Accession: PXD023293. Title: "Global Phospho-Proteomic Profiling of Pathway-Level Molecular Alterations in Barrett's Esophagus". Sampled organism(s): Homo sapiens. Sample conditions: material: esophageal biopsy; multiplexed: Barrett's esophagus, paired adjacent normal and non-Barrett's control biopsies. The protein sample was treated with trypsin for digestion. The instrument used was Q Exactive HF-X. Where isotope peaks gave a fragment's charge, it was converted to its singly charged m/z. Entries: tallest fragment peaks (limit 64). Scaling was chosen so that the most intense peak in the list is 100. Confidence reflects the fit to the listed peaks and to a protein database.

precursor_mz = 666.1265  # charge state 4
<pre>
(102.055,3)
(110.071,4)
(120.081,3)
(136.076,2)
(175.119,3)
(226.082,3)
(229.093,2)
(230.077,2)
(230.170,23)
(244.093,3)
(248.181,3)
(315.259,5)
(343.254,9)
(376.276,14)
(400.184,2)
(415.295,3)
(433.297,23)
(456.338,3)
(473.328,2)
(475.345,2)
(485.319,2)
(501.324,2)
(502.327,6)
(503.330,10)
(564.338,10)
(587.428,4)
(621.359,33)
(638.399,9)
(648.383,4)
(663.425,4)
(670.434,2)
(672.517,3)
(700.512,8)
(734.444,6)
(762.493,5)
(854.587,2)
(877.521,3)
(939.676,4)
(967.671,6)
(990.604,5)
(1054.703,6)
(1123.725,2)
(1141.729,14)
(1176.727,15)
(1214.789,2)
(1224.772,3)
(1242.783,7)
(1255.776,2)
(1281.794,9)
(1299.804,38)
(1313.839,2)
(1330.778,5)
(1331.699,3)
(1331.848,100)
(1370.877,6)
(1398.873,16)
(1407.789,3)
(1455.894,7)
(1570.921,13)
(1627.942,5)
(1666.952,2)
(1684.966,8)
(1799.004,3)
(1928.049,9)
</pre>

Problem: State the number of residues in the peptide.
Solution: 21 residues long.

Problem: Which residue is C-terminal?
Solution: Residue: lysine (K).

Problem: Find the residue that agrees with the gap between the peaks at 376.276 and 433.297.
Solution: A gap of 57.021 fits glycine (G), residue mass 57.021.

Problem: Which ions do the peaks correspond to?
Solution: y1 376.276, y2 433.297, y3 564.338, y4 621.359, y5 734.444, b1 587.428, b2 700.512, b4 854.587, b5 967.671, b6 1054.703, b7 1141.729, b8 1242.783, b9 1299.804, b10 1398.873, b11 1455.894, b12 1570.921, b13 1627.942, b14 1684.966, b15 1799.004, b16 1928.049, b7-H2O 1123.725, b8-H2O 1224.772, b9-H2O 1281.794, b14-H2O 1666.952, a2 672.517, a5 939.676, a8 1214.789, a10 1370.877, internal-NE-H2O 226.082, internal-GGN 229.093, internal-GDG 230.077, internal-NE 244.093, immonium E 102.055, whole tag 230.170

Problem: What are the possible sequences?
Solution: (tmt)-K(tmt)IPGISSTGVGDGGNELGMGK(tmt) (confidence 99%)

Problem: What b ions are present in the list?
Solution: b1, b2, b4, b5, b6, b7, b8, b9, b10, b11, b12, b13, b14, b15 and b16.

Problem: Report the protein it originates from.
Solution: D-glutamate cyclase, mitochondrial (DGLUCY, Q7Z3D6), residues 469 to 489.

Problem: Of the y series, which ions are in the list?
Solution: y1, y2, y3, y4 and y5.

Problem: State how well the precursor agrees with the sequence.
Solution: Since the calculated m/z is 666.1267, the error works out to -0.3 ppm.